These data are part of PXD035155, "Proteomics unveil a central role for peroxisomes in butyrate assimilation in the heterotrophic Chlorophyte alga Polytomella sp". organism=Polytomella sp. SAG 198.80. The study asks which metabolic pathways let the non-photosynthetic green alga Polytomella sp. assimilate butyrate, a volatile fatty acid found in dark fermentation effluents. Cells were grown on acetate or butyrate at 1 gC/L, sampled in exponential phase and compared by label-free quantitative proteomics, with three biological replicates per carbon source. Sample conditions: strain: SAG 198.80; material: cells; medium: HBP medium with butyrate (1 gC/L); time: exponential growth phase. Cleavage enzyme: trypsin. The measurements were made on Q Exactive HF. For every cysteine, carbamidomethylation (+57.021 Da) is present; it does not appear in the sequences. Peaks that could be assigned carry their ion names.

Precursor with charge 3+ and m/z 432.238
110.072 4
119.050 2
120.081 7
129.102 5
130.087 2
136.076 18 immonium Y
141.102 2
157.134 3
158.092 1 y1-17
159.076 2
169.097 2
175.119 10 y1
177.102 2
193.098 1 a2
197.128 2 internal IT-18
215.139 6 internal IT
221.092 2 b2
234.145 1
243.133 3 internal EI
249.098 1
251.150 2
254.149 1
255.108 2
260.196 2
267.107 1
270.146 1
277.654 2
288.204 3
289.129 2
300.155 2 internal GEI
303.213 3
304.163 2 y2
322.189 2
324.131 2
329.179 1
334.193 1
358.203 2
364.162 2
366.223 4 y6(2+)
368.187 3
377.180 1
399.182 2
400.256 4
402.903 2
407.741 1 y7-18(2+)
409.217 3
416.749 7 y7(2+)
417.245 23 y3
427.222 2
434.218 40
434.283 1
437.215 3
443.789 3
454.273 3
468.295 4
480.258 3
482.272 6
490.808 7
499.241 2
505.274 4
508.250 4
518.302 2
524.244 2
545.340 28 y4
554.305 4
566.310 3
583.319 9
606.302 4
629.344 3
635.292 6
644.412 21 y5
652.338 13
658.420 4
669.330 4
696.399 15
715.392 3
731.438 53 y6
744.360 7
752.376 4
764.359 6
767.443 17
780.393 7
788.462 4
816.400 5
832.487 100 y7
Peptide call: YGEITSVKIER [99%]
Elemental formula: C57H95N15O19
Theoretical neutral mass: 1293.6929 Da
Cleavages seen: 8 of 10
Neutral mass: 1293.692 Da
Order taken from the database: Y1-G2, E3-I4